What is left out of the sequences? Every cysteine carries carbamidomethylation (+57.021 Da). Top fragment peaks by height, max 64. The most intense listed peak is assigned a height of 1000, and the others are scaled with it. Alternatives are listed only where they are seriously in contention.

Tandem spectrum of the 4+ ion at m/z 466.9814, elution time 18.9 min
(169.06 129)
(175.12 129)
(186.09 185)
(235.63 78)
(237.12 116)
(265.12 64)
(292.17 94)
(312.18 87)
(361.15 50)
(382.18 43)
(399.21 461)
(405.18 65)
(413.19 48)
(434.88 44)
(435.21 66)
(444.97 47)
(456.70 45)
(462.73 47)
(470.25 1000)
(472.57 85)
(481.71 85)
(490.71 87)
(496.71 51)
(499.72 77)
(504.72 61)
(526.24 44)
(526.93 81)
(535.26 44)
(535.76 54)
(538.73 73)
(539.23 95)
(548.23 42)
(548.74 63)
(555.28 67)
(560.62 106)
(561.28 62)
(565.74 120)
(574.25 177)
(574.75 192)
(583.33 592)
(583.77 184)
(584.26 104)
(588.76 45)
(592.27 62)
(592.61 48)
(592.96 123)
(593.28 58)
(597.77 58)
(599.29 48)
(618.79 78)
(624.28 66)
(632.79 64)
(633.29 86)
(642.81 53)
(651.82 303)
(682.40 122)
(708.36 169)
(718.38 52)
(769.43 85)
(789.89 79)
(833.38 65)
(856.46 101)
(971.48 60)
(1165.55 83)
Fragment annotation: y4+ = 470.25, y5+ = 583.33, y3+ = 399.21, y12++ = 651.82, b2+ = 186.09, y13++ = 708.36, y1+ = 175.12, b2-NH3+ = 169.06, y6+ = 682.40, internal-TY-CO = 237.12, y15+++ = 560.62, y8+ = 856.46, y5++ = 292.17, y2+ = 312.18, b12-NH3++ = 633.29, y7+ = 769.43, y13+++ = 472.57, y14+++ = 526.93, y14++ = 789.89, y4++ = 235.63, y12+++ isotope = 435.21, internal-TY = 265.12, b12-H2O++ = 632.79, b10++ = 548.74, b11++ = 592.27, y9+ = 971.48, y12-H2O++ = 642.81, b9-NH3++ = 496.71, precursor-NH3++++ = 462.73, y12+++ = 434.88, y3-NH3+ = 382.18
Candidates:
#1 ANTYIHGHDSSVLASHR, 0.99
Formula: C79H121N27O26
Calculated monoisotopic mass: 1863.8976 Da
Mass error: -0.6 ppm
Share of listed intensity explained: 65%
Cleavages seen: 13 of 16
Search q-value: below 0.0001
Protein: Demethylrebeccamycin-D-glucose O-methyltransferase (rebM, A0A0D8FR46)
Measured neutral mass: 1863.896 Da

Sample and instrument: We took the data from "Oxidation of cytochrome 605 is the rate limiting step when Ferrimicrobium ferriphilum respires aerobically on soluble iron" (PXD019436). The sample was taken from Ferrimicrobium acidiphilum DSM 19497. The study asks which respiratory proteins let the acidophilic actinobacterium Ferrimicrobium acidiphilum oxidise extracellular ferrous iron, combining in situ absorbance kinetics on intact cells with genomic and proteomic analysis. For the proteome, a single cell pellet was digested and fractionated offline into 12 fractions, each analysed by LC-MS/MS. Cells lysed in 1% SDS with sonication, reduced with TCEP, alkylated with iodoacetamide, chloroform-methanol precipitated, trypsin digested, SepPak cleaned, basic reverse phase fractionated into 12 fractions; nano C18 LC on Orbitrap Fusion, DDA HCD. Experimental condition: strain: DSM 19497; material: cells. The proteins had been digested by trypsin. The mass spectrometer used was Orbitrap Fusion, with HCD as the fragmentation method.